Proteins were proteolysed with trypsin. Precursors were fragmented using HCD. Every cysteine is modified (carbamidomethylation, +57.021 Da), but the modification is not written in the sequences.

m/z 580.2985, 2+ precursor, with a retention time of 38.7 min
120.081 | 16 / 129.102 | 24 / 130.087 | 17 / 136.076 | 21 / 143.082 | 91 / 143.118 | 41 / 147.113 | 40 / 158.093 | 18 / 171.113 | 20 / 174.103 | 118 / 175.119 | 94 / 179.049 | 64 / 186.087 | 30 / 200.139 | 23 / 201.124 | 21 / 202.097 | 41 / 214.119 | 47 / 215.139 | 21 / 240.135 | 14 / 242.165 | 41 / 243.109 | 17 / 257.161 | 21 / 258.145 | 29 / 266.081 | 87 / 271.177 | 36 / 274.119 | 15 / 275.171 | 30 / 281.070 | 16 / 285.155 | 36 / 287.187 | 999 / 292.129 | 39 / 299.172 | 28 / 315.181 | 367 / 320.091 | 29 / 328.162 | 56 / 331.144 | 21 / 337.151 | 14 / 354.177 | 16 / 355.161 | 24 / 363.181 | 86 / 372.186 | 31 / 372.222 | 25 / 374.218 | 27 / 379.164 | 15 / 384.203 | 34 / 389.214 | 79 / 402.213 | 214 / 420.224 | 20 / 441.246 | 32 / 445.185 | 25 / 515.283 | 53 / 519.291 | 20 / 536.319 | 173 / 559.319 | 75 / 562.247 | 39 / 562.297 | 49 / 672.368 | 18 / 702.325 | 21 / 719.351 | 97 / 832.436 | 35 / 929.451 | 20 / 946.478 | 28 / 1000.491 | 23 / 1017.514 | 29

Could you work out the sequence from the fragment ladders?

The neutral mass calculated from the precursor m/z 580.2985 and charge 2+ is 1158.582 Da.

From the C-terminus, the y series, with water plus one proton (19.018) as its origin:
y1 147.113: +128.095 = K
y2 275.171: +128.058 = Q
y3 389.214: +114.043 = N
y5 559.319: +170.105 = maybe A + V, or G + L/I; order not shown
y6 719.351: +160.032 = C(+57.02)
y7 832.436: +113.085 = L/I
y8 946.478: +114.042 = N
y9 1017.514: +71.036 = A
Delta (MH+ - last y): 142.08 = maybe A + A

b ladder, starting at 1.007 for a proton, read from the N-terminus:
b(n) 143.082: +142.075 = maybe A + A
b(n) 214.119: +71.037 = A
b(n) 328.162: +114.043 = N
b(n) 441.246: +113.084 = L/I

Putting the steps together: (142.075 Da)ANLC(170.105 Da)NQK. This is not a full sequence. Read L as L or I.

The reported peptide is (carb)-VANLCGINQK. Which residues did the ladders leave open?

Gap 142.075 -> (carb)-V (142.074)
Gap 170.105 -> GI (170.106)
The peptide's calculated mass is 1158.582 Da.

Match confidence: 99%
Peaks accounted for:
y1+: 147.113
y2+: 275.171
y3+: 389.214
y5+: 559.319
y6+: 719.351
y7+: 832.436
y8+: 946.478
y9+: 1017.514
b1+: 143.082
b2+: 214.119
b3+: 328.162
b4+: 441.246
y1-H2O+: 129.102
y1-NH3+: 130.087
y2-H2O+: 257.161
y2-NH3+: 258.145
y3-NH3+: 372.186
y6-NH3+: 702.325
y8-NH3+: 929.451
y9-NH3+: 1000.491